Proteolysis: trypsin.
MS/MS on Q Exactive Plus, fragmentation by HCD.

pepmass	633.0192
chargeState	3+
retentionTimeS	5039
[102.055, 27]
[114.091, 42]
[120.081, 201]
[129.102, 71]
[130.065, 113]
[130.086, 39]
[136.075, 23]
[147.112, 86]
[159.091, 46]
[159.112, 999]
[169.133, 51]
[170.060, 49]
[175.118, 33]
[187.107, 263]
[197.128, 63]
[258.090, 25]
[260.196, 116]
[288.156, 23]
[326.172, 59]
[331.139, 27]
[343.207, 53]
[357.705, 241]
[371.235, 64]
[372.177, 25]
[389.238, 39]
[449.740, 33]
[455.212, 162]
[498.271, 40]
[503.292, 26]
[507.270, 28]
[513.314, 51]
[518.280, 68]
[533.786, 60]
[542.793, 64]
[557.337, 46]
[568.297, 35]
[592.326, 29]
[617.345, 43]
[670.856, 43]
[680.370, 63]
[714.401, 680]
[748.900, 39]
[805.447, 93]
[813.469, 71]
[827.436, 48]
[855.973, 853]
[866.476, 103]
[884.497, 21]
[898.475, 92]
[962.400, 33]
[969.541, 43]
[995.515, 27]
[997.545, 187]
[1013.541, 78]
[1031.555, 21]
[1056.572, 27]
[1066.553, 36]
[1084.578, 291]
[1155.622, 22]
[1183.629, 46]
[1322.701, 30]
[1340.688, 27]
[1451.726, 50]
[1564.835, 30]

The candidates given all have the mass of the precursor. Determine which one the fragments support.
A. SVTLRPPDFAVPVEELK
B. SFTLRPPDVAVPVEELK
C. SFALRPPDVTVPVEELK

A, that is, SVTLRPPDFAVPVEELK. The b and y ion matches total 24 for A, 15 for B and 13 for C.

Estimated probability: 0.99
Fragment annotation: 102.055 imm E, 120.081 imm F, 129.102 y1-H2O, 130.086 y1-NH3, 147.112 y1, 159.112 a2, 169.133 int(VP-CO), 187.107 b2, 197.128 int(VP), 260.196 y2, 288.156 b3, 326.172 int(PVE), 357.705 y6(2+), 372.177 int(EEL), 389.238 y3, 455.212 int(PVEE), 498.271 b9-H2O(2+), 507.270 b9(2+), 518.280 y4, 533.786 b10-H2O(2+), 542.793 b10(2+), 557.337 b5, 568.297 int(PVEEL), 592.326 b11(2+), 617.345 y5, 670.856 y12(2+), 714.401 y6, 748.900 y13(2+), 805.447 y14(2+), 813.469 y7, 855.973 y15(2+), 866.476 b8, 884.497 y8, 995.515 b9-H2O, 1013.541 b9, 1066.553 b10-H2O, 1084.578 b10, 1183.629 b11, 1322.701 y12-H2O, 1340.688 y12